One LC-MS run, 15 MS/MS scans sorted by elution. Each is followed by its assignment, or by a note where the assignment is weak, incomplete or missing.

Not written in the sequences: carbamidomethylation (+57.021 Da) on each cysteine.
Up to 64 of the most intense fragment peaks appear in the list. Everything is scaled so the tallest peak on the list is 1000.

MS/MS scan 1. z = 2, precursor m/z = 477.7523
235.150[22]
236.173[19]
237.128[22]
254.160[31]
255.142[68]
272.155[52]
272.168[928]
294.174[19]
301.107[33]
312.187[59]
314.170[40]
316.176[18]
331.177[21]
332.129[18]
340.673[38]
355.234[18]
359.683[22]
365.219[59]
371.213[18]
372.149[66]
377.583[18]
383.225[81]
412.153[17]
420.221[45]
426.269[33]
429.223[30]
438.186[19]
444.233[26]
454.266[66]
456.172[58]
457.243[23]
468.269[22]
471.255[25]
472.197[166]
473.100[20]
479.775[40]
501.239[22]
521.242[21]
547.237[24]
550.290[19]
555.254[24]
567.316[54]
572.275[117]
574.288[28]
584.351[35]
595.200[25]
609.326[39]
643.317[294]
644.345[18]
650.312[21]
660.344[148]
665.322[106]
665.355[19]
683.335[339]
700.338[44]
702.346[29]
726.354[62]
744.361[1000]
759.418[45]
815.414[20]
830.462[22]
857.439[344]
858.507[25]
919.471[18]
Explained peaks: y2 = 272.17 | y4 = 501.24 | y5 = 572.28 | y6 = 643.32 | y7 = 744.36 | y8 = 857.44 | y8++ = 429.22 | b3 = 312.19 | b4 = 383.23 | b5 = 454.27 | b7 = 683.34 | y2-H2O = 254.16 | y2-NH3 = 255.14 | y5-NH3 = 555.25 | y7-H2O = 726.35 | y8-H2O++ = 420.22 | b3-H2O = 294.17 | b4-H2O = 365.22 | b6-H2O = 550.29 | b7-H2O = 665.32 | a4 = 355.23 | a5 = 426.27 | internal AAND = 372.15
ID: PITAANDPR 0.99
Molecular formula: C40H67N13O14
Cleavages seen: 6 of 8
Observed mass: 953.490 Da

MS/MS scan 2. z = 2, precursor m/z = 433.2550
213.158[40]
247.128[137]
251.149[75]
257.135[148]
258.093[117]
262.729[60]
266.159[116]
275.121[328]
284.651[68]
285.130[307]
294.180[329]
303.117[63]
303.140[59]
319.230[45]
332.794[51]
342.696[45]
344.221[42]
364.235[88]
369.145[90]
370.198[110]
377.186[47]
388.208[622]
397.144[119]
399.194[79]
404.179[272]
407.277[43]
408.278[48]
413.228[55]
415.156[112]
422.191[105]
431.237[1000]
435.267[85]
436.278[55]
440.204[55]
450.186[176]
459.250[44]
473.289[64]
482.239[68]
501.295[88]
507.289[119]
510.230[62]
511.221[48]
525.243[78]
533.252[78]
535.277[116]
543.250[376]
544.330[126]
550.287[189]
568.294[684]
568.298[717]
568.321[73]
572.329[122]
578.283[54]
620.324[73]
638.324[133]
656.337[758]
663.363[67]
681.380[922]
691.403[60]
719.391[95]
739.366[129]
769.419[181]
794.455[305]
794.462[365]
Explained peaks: y2 = 294.18 | y3 = 431.24 | y4 = 568.30 | y4++ = 284.65 | y5 = 681.38 | y6 = 794.46 | b4 = 435.27 | b5 = 572.33 | b6 = 719.39 | y3-H2O = 413.23 | y4-H2O = 550.29 | a4 = 407.28 | a5 = 544.33 | a6 = 691.40 | internal IHH = 388.21 | internal HHF = 422.19 | internal IHHF = 535.28
ID: ALIHHFK 0.99
Molecular formula: C42H64N12O8
Cleavages seen: 6 of 6
Observed mass: 864.495 Da

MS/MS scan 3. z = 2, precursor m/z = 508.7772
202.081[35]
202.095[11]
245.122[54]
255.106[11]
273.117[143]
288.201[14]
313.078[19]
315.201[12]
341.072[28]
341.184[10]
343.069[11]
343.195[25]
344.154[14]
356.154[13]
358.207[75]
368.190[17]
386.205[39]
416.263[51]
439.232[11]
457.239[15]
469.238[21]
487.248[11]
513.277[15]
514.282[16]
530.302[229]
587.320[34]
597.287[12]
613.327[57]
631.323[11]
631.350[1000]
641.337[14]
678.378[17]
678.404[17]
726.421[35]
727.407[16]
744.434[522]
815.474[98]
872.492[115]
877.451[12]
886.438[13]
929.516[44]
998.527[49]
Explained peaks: y2 = 288.20 | y3 = 416.26 | y4 = 530.30 | y5 = 631.35 | y6 = 744.43 | y7 = 815.47 | y8 = 872.49 | y9 = 929.52 | b3 = 202.08 | b4 = 273.12 | b5 = 386.21 | b6 = 487.25 | y4-NH3 = 513.28 | y6-H2O = 726.42 | y6-NH3 = 727.41 | b4-H2O = 255.11 | b5-H2O = 368.19 | b6-H2O = 469.24 | a4 = 245.12 | a5 = 358.21 | internal GAIT = 343.20 | internal TNQ = 344.15 | internal ITNQ = 457.24
ID: SGGAITNQLR 0.99
Molecular formula: C41H73N15O15
Cleavages seen: 8 of 9
Observed mass: 1015.540 Da

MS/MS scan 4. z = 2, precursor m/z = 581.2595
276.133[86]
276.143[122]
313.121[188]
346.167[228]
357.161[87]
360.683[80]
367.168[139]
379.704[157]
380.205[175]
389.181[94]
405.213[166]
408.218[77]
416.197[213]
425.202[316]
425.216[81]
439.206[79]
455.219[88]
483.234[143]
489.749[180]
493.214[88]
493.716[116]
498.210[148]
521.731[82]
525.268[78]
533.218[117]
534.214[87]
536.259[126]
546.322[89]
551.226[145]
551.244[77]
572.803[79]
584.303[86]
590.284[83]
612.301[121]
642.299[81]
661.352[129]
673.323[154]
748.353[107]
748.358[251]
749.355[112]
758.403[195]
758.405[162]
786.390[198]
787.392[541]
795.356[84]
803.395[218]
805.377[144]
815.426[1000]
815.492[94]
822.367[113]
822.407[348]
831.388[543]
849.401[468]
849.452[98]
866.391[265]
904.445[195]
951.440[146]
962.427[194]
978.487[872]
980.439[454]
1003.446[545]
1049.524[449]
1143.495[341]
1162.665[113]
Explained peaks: y2 = 313.12 | y4 = 551.23 | y6 = 795.36 | y7 = 866.39 | y8 = 1003.45 | b4 = 367.17 | b5 = 498.21 | b7 = 748.36 | b8 = 849.40 | b8++ = 425.20 | b9 = 980.44 | y4-H2O = 533.22 | y6-H2O++ = 389.18 | y8-H2O++ = 493.21 | y9-H2O++ = 521.73 | b8-H2O = 831.39 | b8-H2O++ = 416.20 | b9-H2O = 962.43 | internal MLHT = 483.23 | b7 M+1 = 749.36
ID: TGHAMLHTMY 0.99
Molecular formula: C50H76N14O14S2
Cleavages seen: 8 of 9
Observed mass: 1160.504 Da

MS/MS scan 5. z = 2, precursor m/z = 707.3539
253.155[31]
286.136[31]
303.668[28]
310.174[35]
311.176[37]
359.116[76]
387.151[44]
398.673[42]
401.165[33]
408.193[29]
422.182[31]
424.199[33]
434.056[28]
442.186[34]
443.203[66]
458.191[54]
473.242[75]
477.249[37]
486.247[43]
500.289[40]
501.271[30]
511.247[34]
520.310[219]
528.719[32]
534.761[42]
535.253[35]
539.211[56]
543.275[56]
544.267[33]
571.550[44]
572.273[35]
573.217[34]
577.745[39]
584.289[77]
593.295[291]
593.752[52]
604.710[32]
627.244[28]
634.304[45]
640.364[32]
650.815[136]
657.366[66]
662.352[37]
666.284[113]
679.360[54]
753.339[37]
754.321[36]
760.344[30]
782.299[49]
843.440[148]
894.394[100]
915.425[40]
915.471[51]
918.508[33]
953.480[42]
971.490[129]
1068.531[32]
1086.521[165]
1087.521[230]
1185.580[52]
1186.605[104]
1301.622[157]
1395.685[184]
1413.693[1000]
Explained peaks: y2 = 310.17 | y4 = 520.31 | y5 = 657.37 | y7 = 843.44 | y9 = 971.49 | y9++ = 486.25 | y10 = 1086.52 | y11 = 1185.58 | y11++ = 593.30 | y12++ = 650.82 | b9 = 894.39 | b12++ = 634.30 | y9-H2O = 953.48 | y9-H2O++ = 477.25 | y10-H2O = 1068.53 | y10-H2O++ = 534.76 | y10-NH3++ = 535.25 | y11-H2O++ = 584.29 | b11-NH3 = 1087.52 | b11-NH3++ = 544.27 | precursor = 1413.69 | internal N[+0.9840]GAD = 359.12 | internal DVN[+0.9840]G = 387.15
ID: IDVN[+0.9840]GADAHPLYK 0.99
Molecular formula: C63H96N16O21
Cleavages seen: 9 of 12
Observed mass: 1412.693 Da

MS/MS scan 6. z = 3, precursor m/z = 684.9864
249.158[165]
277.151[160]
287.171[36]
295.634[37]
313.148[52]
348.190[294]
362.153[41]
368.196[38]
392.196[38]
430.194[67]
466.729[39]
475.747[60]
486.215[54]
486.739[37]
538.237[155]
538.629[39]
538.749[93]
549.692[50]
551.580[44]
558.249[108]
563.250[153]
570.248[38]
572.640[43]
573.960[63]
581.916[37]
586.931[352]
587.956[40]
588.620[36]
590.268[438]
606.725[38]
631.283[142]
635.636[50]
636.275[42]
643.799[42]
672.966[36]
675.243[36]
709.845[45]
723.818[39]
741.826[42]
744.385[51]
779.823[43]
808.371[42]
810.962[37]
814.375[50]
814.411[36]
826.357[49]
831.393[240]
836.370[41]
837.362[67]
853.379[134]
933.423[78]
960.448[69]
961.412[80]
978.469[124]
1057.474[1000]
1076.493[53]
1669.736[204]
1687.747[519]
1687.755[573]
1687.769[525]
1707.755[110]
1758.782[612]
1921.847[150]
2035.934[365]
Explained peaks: y5 = 590.27 | y5++ = 295.63 | y10++ = 538.24 | y16++ = 853.38 | b2 = 277.15 | b3 = 348.19 | b8 = 831.39 | b9 = 978.47 | y8-H2O++ = 430.19 | y9-NH3 = 961.41 | y10-H2O = 1057.47 | y12-H2O++ = 631.28 | y16-H2O = 1687.75 | y17-H2O = 1758.78 | y18-H2O = 1921.85 | b8-NH3 = 814.38 | b9-H2O = 960.45 | a2 = 249.16 | internal PQS = 313.15 | internal PTATD = 486.22
ID: LYAPQSNGFPTATDPCSAR 0.65
Observed mass: 2051.937 Da

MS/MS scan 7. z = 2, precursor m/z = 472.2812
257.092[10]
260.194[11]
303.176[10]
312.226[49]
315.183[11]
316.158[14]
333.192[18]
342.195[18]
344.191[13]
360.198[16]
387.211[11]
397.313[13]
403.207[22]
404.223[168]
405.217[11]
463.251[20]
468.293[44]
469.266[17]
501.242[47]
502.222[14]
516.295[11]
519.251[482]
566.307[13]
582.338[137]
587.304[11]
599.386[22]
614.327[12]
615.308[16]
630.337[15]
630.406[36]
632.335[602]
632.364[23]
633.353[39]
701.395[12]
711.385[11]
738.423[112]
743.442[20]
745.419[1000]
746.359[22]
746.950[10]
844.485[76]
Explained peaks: y3 = 303.18 | y4 = 404.22 | y5 = 519.25 | y6 = 632.34 | y7 = 745.42 | y8 = 844.49 | b3 = 312.23 | y5-H2O = 501.24 | y5-NH3 = 502.22 | y6-H2O = 614.33 | y6-NH3 = 615.31
ID: VVLIDTAGR 0.99
Molecular formula: C41H74N12O13
Cleavages seen: 6 of 8
Observed mass: 942.548 Da

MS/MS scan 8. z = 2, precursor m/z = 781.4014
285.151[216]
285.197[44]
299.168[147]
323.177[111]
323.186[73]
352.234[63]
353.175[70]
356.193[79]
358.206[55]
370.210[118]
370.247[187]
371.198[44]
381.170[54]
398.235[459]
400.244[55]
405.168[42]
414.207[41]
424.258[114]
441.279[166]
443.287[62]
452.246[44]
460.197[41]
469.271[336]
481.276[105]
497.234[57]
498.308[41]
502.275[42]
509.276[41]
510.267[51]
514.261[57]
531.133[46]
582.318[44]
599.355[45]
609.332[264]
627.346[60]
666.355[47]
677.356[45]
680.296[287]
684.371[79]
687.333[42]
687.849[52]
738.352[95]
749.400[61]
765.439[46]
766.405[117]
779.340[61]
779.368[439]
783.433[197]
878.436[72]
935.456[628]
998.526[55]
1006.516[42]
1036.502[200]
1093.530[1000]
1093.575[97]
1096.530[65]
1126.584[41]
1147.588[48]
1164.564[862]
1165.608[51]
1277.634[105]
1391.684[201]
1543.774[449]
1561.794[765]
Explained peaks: y5 = 680.30 | y6 = 779.37 | y7 = 878.44 | y8 = 935.46 | y9 = 1036.50 | y10 = 1093.53 | y11 = 1164.56 | y12 = 1277.63 | y13 = 1391.68 | b3 = 285.15 | b4 = 398.24 | b5 = 469.27 | b7 = 627.35 | b8 = 684.37 | b9 = 783.43 | y13-H2O++ = 687.33 | b5-NH3 = 452.25 | b6-NH3 = 509.28 | b7-H2O = 609.33 | b8-H2O = 666.36 | b9-NH3 = 766.41 | a4 = 370.25 | a5 = 441.28 | precursor = 1561.79 | internal ANI = 299.17 | internal NIAG = 356.19 | internal ANIA = 370.21
ID: VANIAGTGVVDQDFR 0.99
Molecular formula: C67H108N20O23
Cleavages seen: 9 of 14
Observed mass: 1560.788 Da

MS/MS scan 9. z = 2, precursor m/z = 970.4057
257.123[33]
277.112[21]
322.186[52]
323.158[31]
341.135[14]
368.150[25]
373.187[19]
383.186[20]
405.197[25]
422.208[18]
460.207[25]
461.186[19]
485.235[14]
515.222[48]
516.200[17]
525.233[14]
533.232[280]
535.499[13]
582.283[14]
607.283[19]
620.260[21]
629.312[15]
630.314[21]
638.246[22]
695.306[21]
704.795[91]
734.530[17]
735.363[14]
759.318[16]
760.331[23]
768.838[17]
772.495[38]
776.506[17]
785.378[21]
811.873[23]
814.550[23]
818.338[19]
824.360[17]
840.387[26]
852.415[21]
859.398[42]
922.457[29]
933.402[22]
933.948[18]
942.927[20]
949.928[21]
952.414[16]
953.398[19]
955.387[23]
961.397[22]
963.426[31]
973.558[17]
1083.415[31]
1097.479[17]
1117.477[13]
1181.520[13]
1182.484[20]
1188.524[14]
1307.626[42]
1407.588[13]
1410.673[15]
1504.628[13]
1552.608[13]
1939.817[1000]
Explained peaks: y2 = 322.19 | y5 = 695.31 | y11 = 1407.59 | b3 = 257.12 | b5 = 533.23 | b7 = 759.32 | b5-H2O = 515.22 | b5-NH3 = 516.20 | b8-H2O = 840.39 | precursor-H2O++ = 961.40 | precursor = 1939.82
ID: AGQFEPEVEEEEEDFR 0.70
Observed mass: 1938.797 Da

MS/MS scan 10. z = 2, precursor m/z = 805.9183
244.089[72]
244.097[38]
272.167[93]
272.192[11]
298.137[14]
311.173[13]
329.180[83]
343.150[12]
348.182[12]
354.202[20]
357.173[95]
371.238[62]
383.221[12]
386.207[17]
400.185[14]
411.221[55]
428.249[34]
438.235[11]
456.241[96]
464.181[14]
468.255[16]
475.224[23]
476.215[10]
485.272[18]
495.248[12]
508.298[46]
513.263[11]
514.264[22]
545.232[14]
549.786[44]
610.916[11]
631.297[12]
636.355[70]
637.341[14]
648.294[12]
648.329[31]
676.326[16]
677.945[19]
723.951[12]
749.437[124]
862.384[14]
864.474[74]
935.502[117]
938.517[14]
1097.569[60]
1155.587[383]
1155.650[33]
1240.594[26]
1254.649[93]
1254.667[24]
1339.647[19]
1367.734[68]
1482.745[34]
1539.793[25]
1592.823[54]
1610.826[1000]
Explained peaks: y2 = 272.17 | y3 = 371.24 | y4 = 508.30 | y5 = 636.36 | y6 = 749.44 | y7 = 864.47 | y8 = 935.50 | y8++ = 468.26 | y9++ = 549.79 | y10 = 1155.59 | y11 = 1254.67 | y12 = 1367.73 | y13 = 1482.75 | y14 = 1539.79 | b3 = 244.09 | b4 = 357.17 | b5 = 456.24 | b6 = 513.26 | b7 = 676.33 | b9 = 862.38 | b12 = 1240.59 | b13 = 1339.65 | b5-H2O = 438.24 | b6-H2O = 495.25 | a4 = 329.18 | a5 = 428.25 | a6 = 485.27 | a7 = 648.33 | precursor = 1610.83
ID: AGDLVGYADLQHVPR 0.99
Molecular formula: C71H111N21O22
Cleavages seen: 13 of 14
Observed mass: 1609.822 Da

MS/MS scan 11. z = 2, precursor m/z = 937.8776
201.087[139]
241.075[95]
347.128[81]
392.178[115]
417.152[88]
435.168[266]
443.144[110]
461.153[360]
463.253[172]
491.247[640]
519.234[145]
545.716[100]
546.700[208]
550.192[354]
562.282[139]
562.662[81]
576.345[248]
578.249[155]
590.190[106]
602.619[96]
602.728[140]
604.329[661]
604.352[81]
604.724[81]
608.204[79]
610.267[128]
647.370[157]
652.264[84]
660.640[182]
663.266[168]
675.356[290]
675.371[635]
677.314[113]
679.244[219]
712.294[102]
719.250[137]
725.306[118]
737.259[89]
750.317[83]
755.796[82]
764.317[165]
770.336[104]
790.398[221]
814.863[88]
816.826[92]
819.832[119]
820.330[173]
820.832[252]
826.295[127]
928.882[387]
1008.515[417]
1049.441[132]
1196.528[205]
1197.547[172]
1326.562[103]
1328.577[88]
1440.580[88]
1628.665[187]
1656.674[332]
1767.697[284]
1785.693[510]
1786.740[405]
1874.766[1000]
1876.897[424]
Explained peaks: y4 = 435.17 | y5 = 550.19 | y6 = 679.24 | y7 = 826.30 | b10 = 1049.44 | b11 = 1196.53 | b13 = 1440.58 | b14++ = 764.32 | b15 = 1656.67 | b16 = 1785.69 | y2-H2O = 201.09 | y4-H2O = 417.15 | b15-H2O++ = 819.83 | b16-H2O = 1767.70 | a15 = 1628.67 | precursor-H2O++ = 928.88 | b15-H2O++ M+1 = 820.33 | b15-H2O++ M+2 = 820.83
ID: LHAPGDDDDLFEDSEEA 0.85
Molecular formula: C78H111N19O35
Cleavages seen: 7 of 16
Observed mass: 1873.741 Da

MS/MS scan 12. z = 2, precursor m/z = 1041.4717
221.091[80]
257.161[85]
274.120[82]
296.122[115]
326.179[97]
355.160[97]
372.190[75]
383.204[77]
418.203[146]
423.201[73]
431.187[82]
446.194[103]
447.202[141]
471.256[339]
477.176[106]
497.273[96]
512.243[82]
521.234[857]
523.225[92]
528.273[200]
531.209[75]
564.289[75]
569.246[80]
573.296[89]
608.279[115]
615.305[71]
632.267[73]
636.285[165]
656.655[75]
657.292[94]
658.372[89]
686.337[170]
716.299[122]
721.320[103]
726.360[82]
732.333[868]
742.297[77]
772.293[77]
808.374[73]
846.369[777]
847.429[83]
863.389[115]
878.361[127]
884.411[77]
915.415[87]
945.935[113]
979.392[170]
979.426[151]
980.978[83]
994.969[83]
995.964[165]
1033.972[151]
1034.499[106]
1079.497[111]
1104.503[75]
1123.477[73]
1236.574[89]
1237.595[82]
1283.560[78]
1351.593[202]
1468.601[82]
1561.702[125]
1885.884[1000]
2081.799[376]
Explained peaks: y3 = 296.12 | y5 = 521.23 | y7 = 732.33 | y8 = 846.37 | b4 = 372.19 | b5 = 471.26 | b6 = 528.27 | b7 = 615.31 | b8 = 686.34 | b12 = 1123.48 | b13 = 1236.57 | b16 = 1561.70 | y2-H2O = 221.09 | b4-NH3 = 355.16 | internal PNPQGY = 657.29
ID: SNAVVGSAGGCYLNPNPQGYG 0.99
Molecular formula: C88H132N26O31S
Cleavages seen: 10 of 20
Observed mass: 2080.929 Da

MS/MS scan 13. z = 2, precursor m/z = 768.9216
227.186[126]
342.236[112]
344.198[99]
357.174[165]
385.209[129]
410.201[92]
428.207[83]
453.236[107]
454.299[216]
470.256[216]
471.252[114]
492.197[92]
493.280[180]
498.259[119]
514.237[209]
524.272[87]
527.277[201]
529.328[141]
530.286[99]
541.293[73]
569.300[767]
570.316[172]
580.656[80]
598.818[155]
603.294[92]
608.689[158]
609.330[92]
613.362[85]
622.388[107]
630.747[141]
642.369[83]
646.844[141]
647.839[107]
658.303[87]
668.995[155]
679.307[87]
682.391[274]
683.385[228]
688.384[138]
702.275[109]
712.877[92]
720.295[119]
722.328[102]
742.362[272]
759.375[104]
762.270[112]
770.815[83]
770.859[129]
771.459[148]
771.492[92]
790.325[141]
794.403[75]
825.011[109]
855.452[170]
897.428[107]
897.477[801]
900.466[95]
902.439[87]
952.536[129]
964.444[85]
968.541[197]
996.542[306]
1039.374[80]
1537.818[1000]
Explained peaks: y5 = 569.30 | y6 = 682.39 | y8 = 897.48 | y9 = 996.54 | b4 = 470.26 | b5 = 541.29 | b8 = 855.45 | b9 = 968.54 | y12-H2O++ = 646.84 | b4-NH3 = 453.24 | b5-NH3 = 524.27 | internal LDQ = 357.17
ID: LLDQAVSQLPEPAR 0.85
Molecular formula: C67H113N19O22
Cleavages seen: 5 of 13
Observed mass: 1535.829 Da

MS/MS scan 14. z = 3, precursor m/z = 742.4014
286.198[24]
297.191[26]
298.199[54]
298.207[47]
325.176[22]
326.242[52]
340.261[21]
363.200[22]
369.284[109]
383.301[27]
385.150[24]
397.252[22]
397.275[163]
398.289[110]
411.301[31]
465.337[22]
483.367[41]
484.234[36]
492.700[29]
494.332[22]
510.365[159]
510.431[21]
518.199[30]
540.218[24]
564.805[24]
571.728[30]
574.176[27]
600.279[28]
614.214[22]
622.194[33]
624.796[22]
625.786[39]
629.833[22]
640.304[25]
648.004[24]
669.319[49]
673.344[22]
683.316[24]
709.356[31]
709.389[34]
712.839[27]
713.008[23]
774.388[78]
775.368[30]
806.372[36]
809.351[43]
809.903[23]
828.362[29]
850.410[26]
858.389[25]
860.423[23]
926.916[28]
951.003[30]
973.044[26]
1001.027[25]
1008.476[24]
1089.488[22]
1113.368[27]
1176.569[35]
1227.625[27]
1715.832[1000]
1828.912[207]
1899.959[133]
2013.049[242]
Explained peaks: y6 = 774.39 | y15++ = 809.90 | y16 = 1715.83 | y17 = 1828.91 | y18 = 1899.96 | y19 = 2013.05 | b3 = 326.24 | b4 = 397.28 | b5 = 510.37 | a4 = 369.28
ID: VILALPATVDGQTTAHYIADR 0.80
Observed mass: 2224.182 Da

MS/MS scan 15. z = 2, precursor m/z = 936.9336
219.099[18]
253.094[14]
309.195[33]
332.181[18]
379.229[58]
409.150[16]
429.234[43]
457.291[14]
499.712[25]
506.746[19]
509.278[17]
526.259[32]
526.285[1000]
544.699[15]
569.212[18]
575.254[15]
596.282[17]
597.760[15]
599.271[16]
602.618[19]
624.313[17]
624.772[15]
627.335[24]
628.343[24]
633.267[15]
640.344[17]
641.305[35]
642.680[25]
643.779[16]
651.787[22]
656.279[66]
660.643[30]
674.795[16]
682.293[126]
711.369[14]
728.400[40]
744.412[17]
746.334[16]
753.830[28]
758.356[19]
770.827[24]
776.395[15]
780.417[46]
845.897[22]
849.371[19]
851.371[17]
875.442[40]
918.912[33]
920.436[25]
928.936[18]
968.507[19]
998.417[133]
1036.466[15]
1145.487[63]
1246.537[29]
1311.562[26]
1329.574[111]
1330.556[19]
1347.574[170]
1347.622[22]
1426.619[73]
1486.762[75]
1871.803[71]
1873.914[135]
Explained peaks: y2 = 219.10 | y3 = 332.18 | y4 = 429.23 | y5 = 526.29 | y6 = 627.34 | y8 = 875.44 | b2 = 253.09 | b5 = 569.21 | b6 = 682.29 | b9 = 998.42 | b9++ = 499.71 | b10 = 1145.49 | b11 = 1246.54 | b12 = 1347.57 | b12-H2O = 1329.57 | b12-NH3 = 1330.56 | b13-H2O = 1426.62
ID: HDMNAIGCVFTTPPLAE 0.99
Molecular formula: C81H125N21O26S2
Cleavages seen: 10 of 16
Observed mass: 1871.853 Da

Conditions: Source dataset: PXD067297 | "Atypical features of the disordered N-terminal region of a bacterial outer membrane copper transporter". Taxon: Caulobacter vibrioides NA1000. Experimental condition: strain: NA1000; medium: PYE. The protein sample was treated with trypsin for digestion. Which instrument? timsTOF Pro.